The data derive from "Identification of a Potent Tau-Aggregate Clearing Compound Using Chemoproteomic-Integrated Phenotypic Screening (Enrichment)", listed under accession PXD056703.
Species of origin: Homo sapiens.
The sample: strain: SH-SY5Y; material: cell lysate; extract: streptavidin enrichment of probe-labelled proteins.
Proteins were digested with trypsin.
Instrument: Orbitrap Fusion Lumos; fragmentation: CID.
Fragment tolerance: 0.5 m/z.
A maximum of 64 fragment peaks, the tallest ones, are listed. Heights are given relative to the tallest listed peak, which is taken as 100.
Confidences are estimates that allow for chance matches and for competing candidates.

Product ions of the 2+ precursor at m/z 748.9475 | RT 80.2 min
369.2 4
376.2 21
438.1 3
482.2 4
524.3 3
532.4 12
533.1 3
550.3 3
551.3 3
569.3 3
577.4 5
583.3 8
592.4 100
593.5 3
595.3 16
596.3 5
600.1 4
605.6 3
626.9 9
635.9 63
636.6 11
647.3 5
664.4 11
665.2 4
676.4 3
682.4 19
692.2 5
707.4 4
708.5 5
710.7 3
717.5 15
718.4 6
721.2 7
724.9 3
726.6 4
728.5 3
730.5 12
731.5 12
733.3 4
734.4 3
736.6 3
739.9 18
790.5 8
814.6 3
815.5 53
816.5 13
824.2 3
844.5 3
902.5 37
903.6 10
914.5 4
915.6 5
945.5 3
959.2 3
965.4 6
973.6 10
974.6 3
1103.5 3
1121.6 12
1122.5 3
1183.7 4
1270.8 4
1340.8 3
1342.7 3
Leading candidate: LISPLASPADGVK[TMT6plex]
Match probability: 99%
Other candidates: -
Calculated mass: 1495.8813 Da | Bonds covered: 9 of 12 | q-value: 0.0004 | Protein: Protein ELYS (AHCTF1, Q8WYP5) | Residues: 2220-2232 | Organism: Homo sapiens | Measured neutral mass: 1495.880 Da | Order not shown by the fragments: P4-L5, G11-V12
Labelled peaks: 376.2: y1, 532.4: y3, 647.3: y4, 718.4: y5, 815.5: y6, 902.5: y7, 973.6: y8, 1183.7: y10, 592.4: y10++, 1270.8: y11, 635.9: y11++, 524.3: b5, 595.3: b6, 682.4: b7, 965.4: b10, 1121.6: b12, 583.3: y10-H2O++, 626.9: y11-H2O++, 577.4: b6-H2O, 664.4: b7-H2O, 1103.5: b12-H2O, 739.9: parent-H2O++, 596.3: b6 13C, 665.2: b7-H2O 13C, 816.5: y6 13C, 903.6: y7 13C, 974.6: y8 13C, 1122.5: b12 13C